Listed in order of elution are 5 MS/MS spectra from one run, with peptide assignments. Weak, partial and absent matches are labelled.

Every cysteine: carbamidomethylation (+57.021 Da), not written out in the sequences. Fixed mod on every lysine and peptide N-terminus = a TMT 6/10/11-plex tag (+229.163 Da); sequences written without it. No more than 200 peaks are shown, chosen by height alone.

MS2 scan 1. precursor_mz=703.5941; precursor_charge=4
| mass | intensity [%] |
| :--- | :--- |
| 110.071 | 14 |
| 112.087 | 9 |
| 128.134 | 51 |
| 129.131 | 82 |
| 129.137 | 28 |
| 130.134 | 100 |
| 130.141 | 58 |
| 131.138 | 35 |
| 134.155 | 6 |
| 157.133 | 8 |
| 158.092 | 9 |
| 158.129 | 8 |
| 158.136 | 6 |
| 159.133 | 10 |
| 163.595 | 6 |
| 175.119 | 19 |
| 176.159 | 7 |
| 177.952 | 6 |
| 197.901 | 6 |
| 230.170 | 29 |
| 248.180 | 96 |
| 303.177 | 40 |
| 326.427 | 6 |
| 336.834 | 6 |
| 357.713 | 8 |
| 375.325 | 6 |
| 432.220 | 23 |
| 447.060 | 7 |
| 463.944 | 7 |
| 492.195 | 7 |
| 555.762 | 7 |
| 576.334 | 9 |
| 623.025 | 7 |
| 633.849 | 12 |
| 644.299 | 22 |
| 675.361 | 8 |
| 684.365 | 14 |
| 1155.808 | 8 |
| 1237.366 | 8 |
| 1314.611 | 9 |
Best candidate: unidentified

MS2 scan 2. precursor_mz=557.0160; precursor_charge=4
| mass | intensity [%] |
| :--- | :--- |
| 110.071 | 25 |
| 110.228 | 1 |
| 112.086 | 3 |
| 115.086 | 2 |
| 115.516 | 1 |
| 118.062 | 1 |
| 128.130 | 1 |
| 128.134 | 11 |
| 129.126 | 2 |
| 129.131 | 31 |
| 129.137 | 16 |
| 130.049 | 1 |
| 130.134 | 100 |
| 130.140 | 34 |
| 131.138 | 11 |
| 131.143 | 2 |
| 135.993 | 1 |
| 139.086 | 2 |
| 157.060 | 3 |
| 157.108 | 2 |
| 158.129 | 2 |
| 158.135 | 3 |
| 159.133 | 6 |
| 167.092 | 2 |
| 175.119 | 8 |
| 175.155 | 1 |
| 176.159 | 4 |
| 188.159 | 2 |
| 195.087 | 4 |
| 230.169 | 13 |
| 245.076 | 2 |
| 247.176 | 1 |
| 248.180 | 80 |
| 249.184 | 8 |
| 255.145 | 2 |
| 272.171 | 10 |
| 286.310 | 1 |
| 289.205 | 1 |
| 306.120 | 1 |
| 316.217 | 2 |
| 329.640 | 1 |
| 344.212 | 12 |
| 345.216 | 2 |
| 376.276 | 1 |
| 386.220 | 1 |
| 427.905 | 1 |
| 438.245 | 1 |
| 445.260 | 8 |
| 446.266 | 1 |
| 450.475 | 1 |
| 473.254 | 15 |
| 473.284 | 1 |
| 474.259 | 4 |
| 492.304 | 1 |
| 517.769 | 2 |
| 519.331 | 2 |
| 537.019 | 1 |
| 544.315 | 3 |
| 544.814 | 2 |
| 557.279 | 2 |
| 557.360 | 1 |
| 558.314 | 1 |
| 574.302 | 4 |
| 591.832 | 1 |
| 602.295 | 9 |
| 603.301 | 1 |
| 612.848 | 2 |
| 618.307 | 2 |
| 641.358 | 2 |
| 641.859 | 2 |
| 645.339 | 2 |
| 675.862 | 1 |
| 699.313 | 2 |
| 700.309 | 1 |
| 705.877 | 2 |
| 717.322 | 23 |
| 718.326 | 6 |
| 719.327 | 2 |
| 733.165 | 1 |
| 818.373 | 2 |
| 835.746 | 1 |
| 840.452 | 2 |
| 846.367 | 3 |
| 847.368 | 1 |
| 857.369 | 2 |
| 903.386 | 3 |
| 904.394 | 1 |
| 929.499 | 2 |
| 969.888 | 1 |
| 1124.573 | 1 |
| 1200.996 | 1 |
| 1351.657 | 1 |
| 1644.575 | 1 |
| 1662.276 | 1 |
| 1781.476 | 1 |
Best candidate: unidentified

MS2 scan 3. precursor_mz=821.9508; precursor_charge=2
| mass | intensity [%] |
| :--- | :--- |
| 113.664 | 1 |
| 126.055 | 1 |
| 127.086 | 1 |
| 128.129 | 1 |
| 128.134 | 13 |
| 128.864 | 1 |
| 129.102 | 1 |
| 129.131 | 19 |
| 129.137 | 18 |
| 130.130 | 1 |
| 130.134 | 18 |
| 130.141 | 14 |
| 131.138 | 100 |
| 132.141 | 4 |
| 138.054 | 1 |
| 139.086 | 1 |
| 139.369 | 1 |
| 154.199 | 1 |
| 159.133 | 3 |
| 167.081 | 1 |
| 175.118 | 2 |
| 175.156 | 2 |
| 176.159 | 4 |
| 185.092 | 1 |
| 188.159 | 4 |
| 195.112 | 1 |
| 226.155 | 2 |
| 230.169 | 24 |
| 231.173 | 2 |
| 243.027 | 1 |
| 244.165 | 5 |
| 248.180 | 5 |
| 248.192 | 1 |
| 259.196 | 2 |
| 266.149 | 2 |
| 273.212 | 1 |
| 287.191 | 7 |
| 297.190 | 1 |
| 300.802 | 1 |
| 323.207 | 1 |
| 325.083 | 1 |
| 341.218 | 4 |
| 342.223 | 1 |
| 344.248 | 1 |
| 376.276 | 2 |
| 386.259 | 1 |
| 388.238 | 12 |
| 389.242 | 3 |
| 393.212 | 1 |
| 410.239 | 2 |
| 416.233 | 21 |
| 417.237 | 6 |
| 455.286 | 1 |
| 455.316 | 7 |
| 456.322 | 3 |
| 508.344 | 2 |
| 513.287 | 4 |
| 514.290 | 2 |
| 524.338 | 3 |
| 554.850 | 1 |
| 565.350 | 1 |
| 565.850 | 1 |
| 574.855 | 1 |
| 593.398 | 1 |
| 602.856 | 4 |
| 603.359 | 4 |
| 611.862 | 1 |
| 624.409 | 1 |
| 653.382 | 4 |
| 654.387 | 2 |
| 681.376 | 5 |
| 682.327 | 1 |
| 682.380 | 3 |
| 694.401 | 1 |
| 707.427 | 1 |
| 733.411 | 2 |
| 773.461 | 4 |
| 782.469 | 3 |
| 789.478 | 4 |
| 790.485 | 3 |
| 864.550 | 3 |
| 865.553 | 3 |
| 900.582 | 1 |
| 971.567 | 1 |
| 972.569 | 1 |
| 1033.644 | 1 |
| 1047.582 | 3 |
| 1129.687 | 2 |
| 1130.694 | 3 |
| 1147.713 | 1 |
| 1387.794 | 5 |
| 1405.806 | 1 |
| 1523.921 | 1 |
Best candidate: no peptide assigned

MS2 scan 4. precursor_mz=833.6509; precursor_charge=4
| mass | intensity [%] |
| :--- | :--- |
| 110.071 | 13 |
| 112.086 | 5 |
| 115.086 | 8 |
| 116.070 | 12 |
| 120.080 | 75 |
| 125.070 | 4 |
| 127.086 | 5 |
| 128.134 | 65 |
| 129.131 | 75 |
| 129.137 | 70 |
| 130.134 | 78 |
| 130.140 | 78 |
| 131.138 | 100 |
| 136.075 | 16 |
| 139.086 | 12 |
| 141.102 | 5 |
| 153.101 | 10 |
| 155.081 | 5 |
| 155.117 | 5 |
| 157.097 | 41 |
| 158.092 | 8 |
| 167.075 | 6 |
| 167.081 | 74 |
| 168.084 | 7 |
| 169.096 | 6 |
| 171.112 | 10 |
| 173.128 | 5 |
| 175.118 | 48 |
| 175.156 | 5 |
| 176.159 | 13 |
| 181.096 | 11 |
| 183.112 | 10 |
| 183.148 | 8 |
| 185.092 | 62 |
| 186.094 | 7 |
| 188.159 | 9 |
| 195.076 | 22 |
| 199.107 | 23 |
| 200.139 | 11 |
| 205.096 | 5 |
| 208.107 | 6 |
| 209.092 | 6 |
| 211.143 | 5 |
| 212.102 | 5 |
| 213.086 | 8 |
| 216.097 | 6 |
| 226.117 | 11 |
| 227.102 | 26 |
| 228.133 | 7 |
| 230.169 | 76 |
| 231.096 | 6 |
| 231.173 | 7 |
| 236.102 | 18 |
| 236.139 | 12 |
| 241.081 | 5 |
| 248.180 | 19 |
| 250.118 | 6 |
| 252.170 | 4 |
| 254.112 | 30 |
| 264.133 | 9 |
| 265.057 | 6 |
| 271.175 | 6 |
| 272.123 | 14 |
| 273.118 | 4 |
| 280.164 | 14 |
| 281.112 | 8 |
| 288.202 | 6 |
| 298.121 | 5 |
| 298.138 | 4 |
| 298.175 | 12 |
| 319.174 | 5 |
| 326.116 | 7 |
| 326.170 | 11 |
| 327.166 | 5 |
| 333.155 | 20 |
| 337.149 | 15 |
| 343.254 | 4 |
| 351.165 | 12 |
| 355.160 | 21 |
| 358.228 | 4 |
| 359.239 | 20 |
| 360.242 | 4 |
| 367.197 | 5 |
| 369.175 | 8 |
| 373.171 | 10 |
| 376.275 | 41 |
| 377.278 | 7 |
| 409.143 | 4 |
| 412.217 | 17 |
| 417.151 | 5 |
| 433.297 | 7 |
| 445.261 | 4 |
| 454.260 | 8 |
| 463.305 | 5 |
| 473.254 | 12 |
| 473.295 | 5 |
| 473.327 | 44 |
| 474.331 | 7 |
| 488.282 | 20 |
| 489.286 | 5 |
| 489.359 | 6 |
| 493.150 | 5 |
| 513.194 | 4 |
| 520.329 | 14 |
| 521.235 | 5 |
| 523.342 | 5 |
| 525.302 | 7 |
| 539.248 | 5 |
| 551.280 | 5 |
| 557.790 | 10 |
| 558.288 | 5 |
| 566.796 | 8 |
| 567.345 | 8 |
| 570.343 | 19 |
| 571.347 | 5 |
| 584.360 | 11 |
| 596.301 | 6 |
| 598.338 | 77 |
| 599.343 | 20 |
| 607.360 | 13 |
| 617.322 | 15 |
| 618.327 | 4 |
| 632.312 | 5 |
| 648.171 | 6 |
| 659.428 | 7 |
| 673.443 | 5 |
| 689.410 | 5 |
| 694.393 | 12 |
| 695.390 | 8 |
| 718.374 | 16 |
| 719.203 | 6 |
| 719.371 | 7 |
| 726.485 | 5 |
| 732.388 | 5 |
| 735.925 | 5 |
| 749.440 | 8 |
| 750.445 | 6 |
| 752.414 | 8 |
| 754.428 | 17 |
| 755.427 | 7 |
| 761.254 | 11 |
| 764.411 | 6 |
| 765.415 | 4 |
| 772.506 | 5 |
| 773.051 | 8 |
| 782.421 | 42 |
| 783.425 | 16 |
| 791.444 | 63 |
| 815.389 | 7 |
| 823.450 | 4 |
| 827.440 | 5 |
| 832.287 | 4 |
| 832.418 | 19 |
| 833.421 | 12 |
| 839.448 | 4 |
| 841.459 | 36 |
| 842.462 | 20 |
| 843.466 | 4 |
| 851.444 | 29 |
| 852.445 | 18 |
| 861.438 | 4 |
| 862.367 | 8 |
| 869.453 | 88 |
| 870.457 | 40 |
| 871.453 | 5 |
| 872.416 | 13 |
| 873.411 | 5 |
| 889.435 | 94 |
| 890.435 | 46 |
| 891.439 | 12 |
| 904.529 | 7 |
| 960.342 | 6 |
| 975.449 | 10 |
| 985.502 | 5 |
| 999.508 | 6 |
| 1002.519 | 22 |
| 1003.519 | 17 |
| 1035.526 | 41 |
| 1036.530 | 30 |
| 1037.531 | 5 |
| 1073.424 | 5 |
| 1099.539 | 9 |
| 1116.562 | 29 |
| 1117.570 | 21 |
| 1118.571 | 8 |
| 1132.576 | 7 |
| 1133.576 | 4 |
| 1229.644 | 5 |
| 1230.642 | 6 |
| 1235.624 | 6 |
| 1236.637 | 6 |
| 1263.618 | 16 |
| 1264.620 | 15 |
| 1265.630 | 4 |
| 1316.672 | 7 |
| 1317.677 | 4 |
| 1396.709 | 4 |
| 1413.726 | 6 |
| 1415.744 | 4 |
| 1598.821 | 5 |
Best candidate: no reliable match

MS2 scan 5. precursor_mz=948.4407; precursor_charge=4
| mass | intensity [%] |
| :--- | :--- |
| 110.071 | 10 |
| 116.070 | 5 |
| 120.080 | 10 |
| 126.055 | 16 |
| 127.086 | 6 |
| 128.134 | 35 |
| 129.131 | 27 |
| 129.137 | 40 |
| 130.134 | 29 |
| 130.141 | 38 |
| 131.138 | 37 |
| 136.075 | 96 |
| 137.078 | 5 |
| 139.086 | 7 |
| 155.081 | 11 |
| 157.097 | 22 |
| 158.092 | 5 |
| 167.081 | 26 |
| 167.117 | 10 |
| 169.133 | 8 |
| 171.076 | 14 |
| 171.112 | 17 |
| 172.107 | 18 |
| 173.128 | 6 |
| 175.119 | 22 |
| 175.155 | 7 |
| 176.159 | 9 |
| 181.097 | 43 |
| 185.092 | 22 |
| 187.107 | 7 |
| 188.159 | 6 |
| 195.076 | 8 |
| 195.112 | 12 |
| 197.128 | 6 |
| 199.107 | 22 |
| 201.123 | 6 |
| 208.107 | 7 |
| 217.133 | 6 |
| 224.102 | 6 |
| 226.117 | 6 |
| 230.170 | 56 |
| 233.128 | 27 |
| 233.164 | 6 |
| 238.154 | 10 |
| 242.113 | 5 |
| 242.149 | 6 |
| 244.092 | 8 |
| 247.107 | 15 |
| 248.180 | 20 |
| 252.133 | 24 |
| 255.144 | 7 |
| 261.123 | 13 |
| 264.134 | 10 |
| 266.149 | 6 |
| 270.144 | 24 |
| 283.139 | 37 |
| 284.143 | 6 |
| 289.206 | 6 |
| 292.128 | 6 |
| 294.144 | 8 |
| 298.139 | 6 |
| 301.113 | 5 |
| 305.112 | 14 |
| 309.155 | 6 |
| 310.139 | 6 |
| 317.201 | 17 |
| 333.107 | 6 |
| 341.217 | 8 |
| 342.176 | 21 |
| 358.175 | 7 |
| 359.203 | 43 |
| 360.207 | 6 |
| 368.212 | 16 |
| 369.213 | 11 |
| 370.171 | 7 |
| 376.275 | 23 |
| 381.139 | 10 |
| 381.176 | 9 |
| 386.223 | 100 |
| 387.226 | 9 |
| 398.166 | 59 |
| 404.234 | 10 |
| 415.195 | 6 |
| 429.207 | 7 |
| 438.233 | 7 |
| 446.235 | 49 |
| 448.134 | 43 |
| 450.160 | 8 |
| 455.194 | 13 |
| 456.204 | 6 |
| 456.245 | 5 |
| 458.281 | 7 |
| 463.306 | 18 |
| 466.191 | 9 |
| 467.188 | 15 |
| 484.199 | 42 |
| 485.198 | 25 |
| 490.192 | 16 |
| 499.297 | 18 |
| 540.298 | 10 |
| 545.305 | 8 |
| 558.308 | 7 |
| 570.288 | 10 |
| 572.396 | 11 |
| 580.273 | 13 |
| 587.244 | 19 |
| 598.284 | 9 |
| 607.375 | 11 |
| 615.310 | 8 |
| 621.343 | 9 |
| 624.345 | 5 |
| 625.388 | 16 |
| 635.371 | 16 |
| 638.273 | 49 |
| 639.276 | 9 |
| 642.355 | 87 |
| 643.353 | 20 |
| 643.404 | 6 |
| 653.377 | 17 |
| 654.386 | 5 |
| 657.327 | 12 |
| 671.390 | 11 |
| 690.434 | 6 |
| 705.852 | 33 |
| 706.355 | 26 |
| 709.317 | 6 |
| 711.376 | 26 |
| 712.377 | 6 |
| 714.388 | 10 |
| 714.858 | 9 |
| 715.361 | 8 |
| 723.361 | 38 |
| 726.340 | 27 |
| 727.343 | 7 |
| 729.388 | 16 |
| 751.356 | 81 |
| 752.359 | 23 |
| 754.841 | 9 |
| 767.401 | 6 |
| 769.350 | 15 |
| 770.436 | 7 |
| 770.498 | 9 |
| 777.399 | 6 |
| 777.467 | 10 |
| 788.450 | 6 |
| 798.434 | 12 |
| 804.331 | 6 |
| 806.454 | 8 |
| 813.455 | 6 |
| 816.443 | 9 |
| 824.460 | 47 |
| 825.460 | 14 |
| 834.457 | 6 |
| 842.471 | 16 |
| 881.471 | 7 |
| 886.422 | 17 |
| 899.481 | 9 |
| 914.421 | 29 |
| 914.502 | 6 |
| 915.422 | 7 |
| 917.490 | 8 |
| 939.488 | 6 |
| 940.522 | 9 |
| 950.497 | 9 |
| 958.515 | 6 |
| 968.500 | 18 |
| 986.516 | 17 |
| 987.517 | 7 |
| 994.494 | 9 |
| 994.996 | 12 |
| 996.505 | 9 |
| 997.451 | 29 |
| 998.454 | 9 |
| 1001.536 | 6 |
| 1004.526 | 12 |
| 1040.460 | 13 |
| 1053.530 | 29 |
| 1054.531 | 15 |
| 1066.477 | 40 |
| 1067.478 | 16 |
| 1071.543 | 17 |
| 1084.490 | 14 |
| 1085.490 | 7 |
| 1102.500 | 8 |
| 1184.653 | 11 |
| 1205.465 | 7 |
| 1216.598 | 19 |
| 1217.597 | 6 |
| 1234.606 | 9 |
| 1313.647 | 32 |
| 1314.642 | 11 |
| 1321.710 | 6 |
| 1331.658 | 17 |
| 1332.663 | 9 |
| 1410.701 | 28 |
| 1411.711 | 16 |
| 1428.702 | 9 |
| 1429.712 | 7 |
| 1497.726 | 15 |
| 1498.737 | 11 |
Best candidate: SS(ph)PGLYTSPGQDSLQPTAVSPPYGGDIS(ph)PVSPSR (confidence 85%) or SS(ph)PGLYTSPGQDSLQPTAVS(ph)PPYGGDISPVSPSR (confidence 5%)
Too few site-determining ions to place the modification firmly.
Mods: phosphorylation on S2 and phosphorylation on S28; Source protein: Synaptopodin (SYNPO, Q8N3V7); Residues whose order the peaks leave open: P3-G4, T7-S8, P9-S20, P21-S28, P32-S33
Labelled peaks, assuming the first:
* 175.119 = y1
* 359.203 = y3
* 446.235 = y4
* 545.305 = y5
* 642.355 = y6
* 754.841 = y14^2+
* 317.201 = b1
* 484.199 = b2
* 638.273 = b4
* 751.356 = b5
* 914.421 = b6
* 1102.500 = b8
* 158.092 = y1-17
* 342.176 = y3-17
* 429.207 = y4-17
* 624.345 = y6-18
* 711.376 = y7-98
* 824.460 = y8-98
* 939.488 = y9-98
* 996.505 = y10-98
* 1053.530 = y11-98
* 1216.598 = y12-98
* 1313.647 = y13-98
* 657.327 = y13-98^2+
* 1410.701 = y14-98
* 705.852 = y14-98^2+
* 1497.726 = y15-98
* 386.223 = b2-98
* 466.191 = b2-18
* 540.298 = b4-98
* 653.377 = b5-98
* 816.443 = b6-98
* 917.490 = b7-98
* 997.451 = b7-18
* 1004.526 = b8-98
* 1084.490 = b8-18
* 289.206 = a1
* 456.204 = a2
* 723.361 = a5
* 886.422 = a6
* 127.086 = internal PG-28
* 155.081 = internal PG
* 157.097 = internal SP-28
* 167.081 = internal SP-18
* 167.117 = internal PP-28
* 169.133 = internal PV-28
* 171.112 = internal GL
* 173.128 = internal SL-28
* 181.097 = internal PT-18
* 185.092 = internal SP
* 187.107 = internal VS
* 195.112 = internal PP
* 197.128 = internal PV
* 199.107 = internal PT
* 201.123 = internal SL
* 224.102 = internal SPG-18
* 226.117 = internal QP
* 233.128 = internal PY-28
* 242.113 = internal SPG
* 242.149 = internal LQ
* 244.092 = internal QD
* 252.133 = internal PTA-18
* 261.123 = internal PY
* 270.144 = internal PTA
* 283.139 = internal PGQ
* 301.113 = internal GQD
* 358.175 = internal PPY
* 369.213 = internal PTAV
* 370.171 = internal SPGQ
* 398.166 = internal PGQD
* 415.195 = internal PPYG
* 456.245 = internal PTAVS
* 485.198 = internal PGQDS
* 490.192 = internal PYGGD
* 587.244 = internal PPYGGD
* 598.284 = internal PGQDSL
* 136.075 = immonium Y
* 230.170 = cleaved tag
* 128.134 = tag reporter
* 129.131 = tag reporter
* 129.137 = tag reporter
* 130.134 = tag reporter
* 130.141 = tag reporter
* 131.138 = tag reporter
* 137.078 = immonium Y 13C
* 284.143 = internal PGQ 13C
* 360.207 = y3 13C
* 387.226 = b2-98 13C
* 639.276 = b4 13C
* 643.353 = y6 13C
* 654.386 = b5-98 13C
* 706.355 = y14-98^2+ 13C
* 712.377 = y7-98 13C
* 752.359 = b5 13C
* 825.460 = y8-98 13C
* 915.422 = b6 13C
* 998.454 = b7-18 13C
* 1054.531 = y11-98 13C
* 1085.490 = b8-18 13C
* 1217.597 = y12-98 13C
* 1314.642 = y13-98 13C
* 1411.711 = y14-98 13C
* 1498.737 = y15-98 13C

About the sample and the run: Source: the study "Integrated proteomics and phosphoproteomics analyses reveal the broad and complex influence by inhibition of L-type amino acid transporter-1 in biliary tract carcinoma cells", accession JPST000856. The biological material was derived from Homo sapiens. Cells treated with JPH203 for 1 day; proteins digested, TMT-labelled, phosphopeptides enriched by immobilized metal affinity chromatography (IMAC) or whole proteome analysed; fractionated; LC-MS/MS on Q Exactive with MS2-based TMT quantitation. Conditions of this sample: strain: KKU-100; material: biliary tract cancer cells; extract: IMAC phosphopeptide enrichment. Protease: trypsin. Instrument used: Q Exactive.